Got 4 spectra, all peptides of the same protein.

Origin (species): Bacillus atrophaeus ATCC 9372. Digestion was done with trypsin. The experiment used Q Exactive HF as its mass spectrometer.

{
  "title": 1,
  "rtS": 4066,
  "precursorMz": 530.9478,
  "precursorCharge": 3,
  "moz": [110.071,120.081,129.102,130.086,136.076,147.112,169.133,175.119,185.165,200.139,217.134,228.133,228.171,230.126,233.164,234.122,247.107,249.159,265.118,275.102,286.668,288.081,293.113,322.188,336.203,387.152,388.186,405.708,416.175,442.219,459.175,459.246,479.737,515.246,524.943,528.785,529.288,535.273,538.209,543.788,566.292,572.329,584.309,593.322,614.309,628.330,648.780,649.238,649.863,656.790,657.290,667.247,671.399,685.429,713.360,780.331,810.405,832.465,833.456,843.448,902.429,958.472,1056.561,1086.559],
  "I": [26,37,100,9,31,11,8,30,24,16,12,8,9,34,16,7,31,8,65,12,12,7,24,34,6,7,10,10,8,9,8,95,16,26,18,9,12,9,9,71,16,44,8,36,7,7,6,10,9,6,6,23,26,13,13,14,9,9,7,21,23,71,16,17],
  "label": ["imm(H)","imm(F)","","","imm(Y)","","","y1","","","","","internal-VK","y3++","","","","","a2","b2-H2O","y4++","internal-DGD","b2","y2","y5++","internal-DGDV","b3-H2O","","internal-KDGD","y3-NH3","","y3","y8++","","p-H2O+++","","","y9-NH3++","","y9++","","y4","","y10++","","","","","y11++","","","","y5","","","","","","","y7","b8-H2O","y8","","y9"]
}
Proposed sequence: EYIVKDGDVIHFR
How sure: 99%

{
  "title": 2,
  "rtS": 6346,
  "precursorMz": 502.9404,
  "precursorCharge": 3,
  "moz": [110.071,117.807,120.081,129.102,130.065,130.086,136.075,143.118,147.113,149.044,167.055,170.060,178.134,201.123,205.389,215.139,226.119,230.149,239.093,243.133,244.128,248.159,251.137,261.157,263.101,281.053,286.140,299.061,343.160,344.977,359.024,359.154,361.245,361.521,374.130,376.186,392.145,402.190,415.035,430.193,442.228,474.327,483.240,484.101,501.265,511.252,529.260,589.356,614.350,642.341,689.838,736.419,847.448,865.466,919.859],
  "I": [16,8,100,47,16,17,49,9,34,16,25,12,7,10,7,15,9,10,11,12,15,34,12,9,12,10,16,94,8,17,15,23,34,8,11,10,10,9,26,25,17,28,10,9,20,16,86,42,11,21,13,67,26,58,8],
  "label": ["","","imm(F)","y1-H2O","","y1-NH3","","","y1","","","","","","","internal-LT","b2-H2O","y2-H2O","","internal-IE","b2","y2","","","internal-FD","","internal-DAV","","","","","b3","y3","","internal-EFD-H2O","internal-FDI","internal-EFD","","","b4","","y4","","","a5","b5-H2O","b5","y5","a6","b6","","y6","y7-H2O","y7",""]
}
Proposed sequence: DKDAVIEFDILTK
How sure: 99%

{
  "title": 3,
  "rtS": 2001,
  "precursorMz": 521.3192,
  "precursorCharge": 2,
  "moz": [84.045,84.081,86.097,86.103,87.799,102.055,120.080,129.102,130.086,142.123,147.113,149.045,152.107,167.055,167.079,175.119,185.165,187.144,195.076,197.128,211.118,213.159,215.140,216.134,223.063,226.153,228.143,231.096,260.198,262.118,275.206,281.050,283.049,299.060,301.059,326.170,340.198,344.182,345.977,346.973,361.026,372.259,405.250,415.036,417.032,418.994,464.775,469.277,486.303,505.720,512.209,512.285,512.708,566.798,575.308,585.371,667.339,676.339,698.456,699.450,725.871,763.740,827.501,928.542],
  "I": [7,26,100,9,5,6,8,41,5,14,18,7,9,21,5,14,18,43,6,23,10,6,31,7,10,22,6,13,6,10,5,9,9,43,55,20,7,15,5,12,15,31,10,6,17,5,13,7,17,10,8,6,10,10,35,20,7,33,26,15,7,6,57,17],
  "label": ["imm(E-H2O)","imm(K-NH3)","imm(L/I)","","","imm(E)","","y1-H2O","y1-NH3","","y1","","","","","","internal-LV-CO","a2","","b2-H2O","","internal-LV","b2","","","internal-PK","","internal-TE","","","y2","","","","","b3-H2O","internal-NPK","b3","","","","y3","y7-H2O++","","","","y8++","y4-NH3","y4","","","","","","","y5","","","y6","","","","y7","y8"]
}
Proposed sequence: LTELVNPKK
How sure: 99%

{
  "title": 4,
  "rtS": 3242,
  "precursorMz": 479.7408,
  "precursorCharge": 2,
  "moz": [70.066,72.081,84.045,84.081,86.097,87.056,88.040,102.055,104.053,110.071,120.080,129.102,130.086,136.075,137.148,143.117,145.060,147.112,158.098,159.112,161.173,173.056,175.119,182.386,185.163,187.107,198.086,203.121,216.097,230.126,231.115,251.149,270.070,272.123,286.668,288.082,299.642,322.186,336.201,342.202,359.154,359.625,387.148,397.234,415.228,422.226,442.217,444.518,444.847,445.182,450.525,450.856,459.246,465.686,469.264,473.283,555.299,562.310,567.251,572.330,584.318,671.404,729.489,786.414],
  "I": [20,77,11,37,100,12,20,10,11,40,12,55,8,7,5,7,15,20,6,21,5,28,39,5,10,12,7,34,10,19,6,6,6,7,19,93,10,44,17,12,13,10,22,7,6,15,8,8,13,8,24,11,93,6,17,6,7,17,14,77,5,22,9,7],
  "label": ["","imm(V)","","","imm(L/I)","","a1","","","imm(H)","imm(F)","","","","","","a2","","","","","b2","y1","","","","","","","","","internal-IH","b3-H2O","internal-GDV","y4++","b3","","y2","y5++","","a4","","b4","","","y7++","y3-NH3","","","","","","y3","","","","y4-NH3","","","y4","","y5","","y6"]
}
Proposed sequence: DGDVIHFR
How sure: 99%

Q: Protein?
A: Ribosome-binding ATPase YchF (ychF, A0ABN3ZF30).

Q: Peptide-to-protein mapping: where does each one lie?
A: LTELVNPKK (54-62), DKDAVIEFDILTK (155-167), EYIVKDGDVIHFR (351-363), DGDVIHFR (356-363).

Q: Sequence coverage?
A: The covered part amounts to 35 of 366 residues (10%).